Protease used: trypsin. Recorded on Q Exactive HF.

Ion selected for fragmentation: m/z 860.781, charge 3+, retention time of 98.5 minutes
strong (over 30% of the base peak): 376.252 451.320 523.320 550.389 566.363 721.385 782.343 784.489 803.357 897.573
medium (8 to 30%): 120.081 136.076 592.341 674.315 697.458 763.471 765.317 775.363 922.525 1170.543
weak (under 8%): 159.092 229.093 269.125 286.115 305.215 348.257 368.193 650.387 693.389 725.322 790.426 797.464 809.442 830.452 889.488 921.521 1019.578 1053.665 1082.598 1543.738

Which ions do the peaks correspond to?
- y1 +K(tmtpro), 451.320
- y2 +V, 550.389
- y3 +F, 697.458
- y4 +S, 784.489
- y5 +L, 897.573
- y7 +GV, 1053.665
- y14^2+, 889.488
- b1 +(tmtpro)-A, 376.252
- b2 +F, 523.320
- b3 +C(triox), 674.315
- b4 +E, 803.357
- b8, 1170.543
- a1, 348.257
- a4, 775.363
- NN internal, 229.093
- PGN internal, 269.125
- NNG internal, 286.115
- PGNV internal, 368.193
- Imm-F, 120.081
- intact tag, 305.215

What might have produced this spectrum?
{"(tmtpro)-AFC(triox)EPGNVENNGVLSFVK(tmtpro)": "90%"}